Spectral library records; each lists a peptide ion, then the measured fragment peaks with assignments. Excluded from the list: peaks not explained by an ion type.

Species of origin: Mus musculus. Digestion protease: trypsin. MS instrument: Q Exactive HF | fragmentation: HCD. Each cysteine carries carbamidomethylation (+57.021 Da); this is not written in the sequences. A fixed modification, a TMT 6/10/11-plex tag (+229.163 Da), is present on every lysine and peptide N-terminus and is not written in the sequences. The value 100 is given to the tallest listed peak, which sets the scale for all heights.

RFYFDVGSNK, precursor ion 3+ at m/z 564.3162
120.081  68 immonium F
136.076  36 immonium Y
230.170  100 tag ion
263.103  8 FD internal
376.275  30 y1
386.272  8 b1
473.292  9 y2-NH3
479.753  30 b5 2+
490.318  17 y2
516.313  33 b2-NH3
577.350  16 y3
616.363  3 y4-H2O
634.372  47 y4
668.409  4 a3
679.377  32 b3-NH3
733.440  16 y5
826.446  9 b4-NH3
848.467  3 y6
941.472  22 b5-NH3
958.498  25 b5
Confidence: 99%

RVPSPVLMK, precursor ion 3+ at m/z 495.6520
157.097  13 PS-CO internal
169.133  39 VP-CO internal
185.092  4 PS internal
193.639  17 b1 2+
197.129  17 VP internal
230.170  68 tag ion
335.216  11 b4 2+
374.737  4 b5-H2O 2+
376.275  83 y1
383.742  15 b5 2+
386.271  25 b1
433.277  11 b6 2+
457.345  4 a2
468.313  76 b2-NH3
485.340  4 b2
489.818  4 b7 2+
507.316  100 y2
620.400  77 y3
641.430  17 a4
651.415  4 b4-H2O
652.398  52 b4-NH3
669.425  6 b4
719.469  16 y4
816.520  11 y5
837.551  31 a6
848.518  12 b6-NH3
865.545  12 b6
950.636  19 a7
978.629  4 b7
1000.607  5 y7
Confidence: 99%

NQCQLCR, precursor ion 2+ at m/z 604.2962
133.043  40 immonium C(cam)
157.108  5 y1-H2O
158.092  37 y1-NH3
175.119  100 y1
230.170  100 tag ion
316.218  19 a1
318.123  41 y2-NH3
335.149  18 y2
344.212  35 b1
402.182  5 CQL internal
417.155  10 QCQ internal
431.207  10 y3-NH3
444.277  13 a2
448.232  7 y3
472.272  51 b2
559.265  4 y4-NH3
576.292  9 y4
632.303  45 b3
719.295  4 y5-NH3
732.367  33 a4
736.322  14 y5
760.362  58 b4
845.451  9 a5
847.353  10 y6-NH3
864.380  4 y6
873.443  11 b5
Confidence: 99%

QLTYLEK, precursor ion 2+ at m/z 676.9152
136.076  13 immonium Y
230.171  100 tag ion
330.234  15 a1
358.228  29 b1
376.275  34 y1
443.318  6 a2
471.313  12 b2
505.319  12 y2
554.349  3 b3-H2O
572.361  12 b3
618.403  10 y3
707.427  3 a4
717.417  2 b4-H2O
735.425  7 b4
781.467  9 y4
848.506  2 b5
882.514  7 y5
995.600  3 y6
Confidence: 99%

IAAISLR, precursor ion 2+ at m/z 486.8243
158.092  32 y1-NH3
175.119  100 y1
230.170  92 tag ion
256.166  11 AAI internal
271.176  17 y2-NH3
272.160  3 AIS internal
288.203  7 y2
315.259  18 a1
343.197  3 AAIS internal
343.254  22 b1
358.208  13 y3-NH3
375.235  9 y3
386.297  2 a2
414.291  34 b2
457.334  5 a3
559.357  6 y5
570.418  3 a4
598.413  32 b4
630.393  23 y6
667.434  15 b5-H2O
685.445  19 b5
Confidence: 90%

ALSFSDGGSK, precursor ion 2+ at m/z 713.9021
120.081  5 immonium F
230.170  100 tag ion
273.212  28 a1
301.207  55 b1
376.275  14 y1
386.296  11 a2
414.291  29 b2
463.308  7 y2
473.328  7 a3
483.313  6 b3-H2O
501.324  27 b3
520.330  6 y3
577.351  50 y4
620.398  9 a4
630.382  5 b4-H2O
648.393  8 b4
692.378  8 y5
707.430  1 a5
735.423  5 b5
779.410  13 y6
832.441  1 b6-H2O
850.452  21 b6
907.474  2 b7
926.480  7 y7
964.495  1 b8
995.501  1 y8-H2O
1013.511  11 y8
1023.534  1 a9
1051.529  3 b9
1126.593  6 y9
Confidence: 99%